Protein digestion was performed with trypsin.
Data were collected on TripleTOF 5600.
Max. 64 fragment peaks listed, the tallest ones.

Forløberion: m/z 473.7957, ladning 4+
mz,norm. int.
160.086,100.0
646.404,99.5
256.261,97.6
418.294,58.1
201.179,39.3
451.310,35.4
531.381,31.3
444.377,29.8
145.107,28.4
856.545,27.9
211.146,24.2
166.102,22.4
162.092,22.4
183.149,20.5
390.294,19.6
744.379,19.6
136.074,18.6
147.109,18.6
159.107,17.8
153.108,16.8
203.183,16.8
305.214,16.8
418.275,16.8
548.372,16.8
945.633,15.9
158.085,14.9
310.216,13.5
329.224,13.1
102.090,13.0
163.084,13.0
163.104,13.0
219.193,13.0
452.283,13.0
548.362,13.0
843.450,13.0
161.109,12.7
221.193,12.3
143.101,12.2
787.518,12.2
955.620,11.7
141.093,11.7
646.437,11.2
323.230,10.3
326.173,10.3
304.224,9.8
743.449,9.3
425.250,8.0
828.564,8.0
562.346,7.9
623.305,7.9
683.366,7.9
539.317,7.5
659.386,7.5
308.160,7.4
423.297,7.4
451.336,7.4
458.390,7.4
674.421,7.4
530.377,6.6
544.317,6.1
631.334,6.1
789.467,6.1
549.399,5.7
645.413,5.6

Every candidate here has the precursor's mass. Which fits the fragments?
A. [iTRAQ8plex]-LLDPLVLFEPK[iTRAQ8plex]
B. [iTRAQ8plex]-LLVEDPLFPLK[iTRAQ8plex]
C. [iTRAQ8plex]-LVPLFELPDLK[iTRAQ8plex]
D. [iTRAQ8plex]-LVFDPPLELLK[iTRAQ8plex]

A, which is [iTRAQ8plex]-LLDPLVLFEPK[iTRAQ8plex]. Matched b and y ions per candidate: 8 for A, 3 for B, 2 for C and 2 for D.

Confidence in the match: confident
Peaks accounted for: 451.310 = y1 | 548.372 = y2 | 418.294 = b1 | 531.381 = b2 | 646.404 = b3 | 743.449 = b4 | 856.545 = b5 | 955.620 = b6 | 390.294 = a1 | 423.297 = PLVL internal | 305.214 = tag ion